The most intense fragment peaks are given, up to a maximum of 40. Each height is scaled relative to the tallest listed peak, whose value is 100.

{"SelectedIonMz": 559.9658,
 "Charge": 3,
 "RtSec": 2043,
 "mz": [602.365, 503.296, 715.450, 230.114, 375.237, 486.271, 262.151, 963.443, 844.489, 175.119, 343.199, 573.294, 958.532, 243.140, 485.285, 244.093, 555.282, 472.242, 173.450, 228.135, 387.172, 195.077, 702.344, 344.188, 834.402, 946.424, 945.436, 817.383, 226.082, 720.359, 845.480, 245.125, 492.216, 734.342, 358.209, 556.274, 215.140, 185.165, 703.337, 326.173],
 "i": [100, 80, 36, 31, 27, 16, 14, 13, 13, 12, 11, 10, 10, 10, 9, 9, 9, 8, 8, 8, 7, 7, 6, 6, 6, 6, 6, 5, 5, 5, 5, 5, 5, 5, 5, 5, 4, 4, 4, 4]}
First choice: TQLETFNELVQLSR (99%)
Modified residues: none; Calculated monoisotopic mass: 1676.8733 Da; Share of listed intensity explained: 88%; Backbone bonds with an ion: 12 of 13; From protein: 2-hydroxyglutaryl-CoA dehydratase D-component (hgdB, D5RC19); Position in protein: 368-381; Protein's organism: Fusobacterium nucleatum; Neutral mass: 1676.876 Da; Residues the ladder does not order: T1-Q2
Fragment annotation:
602.365  y5
503.296  y4
715.450  y6
230.114  b2
375.237  y3
486.271  y4-17
262.151  y2
963.443  b8
844.489  y7
175.119  y1
343.199  b3
573.294  b5
958.532  y8
485.285  y4-18
244.093  int(NE)
555.282  b5-18
472.242  b4
228.135  int(VQ)
702.344  b6-18
834.402  b7
946.424  b8-17
945.436  b8-18
817.383  b7-17
226.082  int(NE-18)
720.359  b6
245.125  y2-17
358.209  y3-17
703.337  b6-17
326.173  b3-17

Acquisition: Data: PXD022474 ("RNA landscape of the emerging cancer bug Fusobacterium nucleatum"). Organism(s): Fusobacterium nucleatum subsp. nucleatum ATCC 23726. The study maps the RNA landscape of Fusobacterium nucleatum and tests the regulatory sRNA FoxI by proteomics. Total protein or outer membrane fractions were analysed from bacteria carrying an empty vector, a FoxI overexpression plasmid, or a plasmid expressing the mutant FoxI-3C, with a gel region of interest analysed. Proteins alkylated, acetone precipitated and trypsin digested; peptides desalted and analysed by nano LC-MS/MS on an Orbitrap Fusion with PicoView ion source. Recorded for this sample: strain: ATCC 23726. Digestion of the proteins employed trypsin. Setup: Orbitrap Fusion, HCD.